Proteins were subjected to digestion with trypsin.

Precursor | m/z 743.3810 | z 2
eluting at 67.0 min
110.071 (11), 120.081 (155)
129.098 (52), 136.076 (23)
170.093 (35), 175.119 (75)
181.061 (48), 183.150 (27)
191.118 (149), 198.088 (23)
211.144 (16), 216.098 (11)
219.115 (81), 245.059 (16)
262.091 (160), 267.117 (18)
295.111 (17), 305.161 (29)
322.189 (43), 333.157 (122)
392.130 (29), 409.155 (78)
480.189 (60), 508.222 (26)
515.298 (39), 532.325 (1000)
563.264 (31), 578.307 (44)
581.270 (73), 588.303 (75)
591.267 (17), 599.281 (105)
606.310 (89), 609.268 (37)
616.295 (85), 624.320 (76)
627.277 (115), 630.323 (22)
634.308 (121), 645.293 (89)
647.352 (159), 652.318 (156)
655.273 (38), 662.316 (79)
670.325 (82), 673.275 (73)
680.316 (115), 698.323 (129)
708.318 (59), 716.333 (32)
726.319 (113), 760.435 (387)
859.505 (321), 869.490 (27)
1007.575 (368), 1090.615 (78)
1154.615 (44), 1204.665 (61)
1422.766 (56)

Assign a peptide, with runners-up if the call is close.
AFNM[Oxidation]FVLDPIFR (confident)

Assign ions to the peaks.
- 532.33: y4
- 760.44: y6
- 859.51: y7
- 647.35: y5
- 120.08: immonium F
- 191.12: a2
- 333.16: b3
- 726.32: b6
- 219.12: b2
- 409.16: internal FNM[Oxidation]
- 175.12: y1
- 480.19: b4
- 708.32: b6-H2O
- 322.19: y2
- 515.30: y4-NH3
- 563.26: b5-CH4SO
- 305.16: a3
- 183.15: internal PI-CO
- 508.22: internal NM[Oxidation]FV
- 630.32: y5-NH3
- 267.12: internal M[Oxidation]F-CO
- 295.11: internal M[Oxidation]F
- 211.14: internal PI

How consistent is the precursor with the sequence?
The m/z calculates to 743.3816, so the error is -0.8 ppm.

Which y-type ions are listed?
y1, y2, y4, y5, y6 and y7.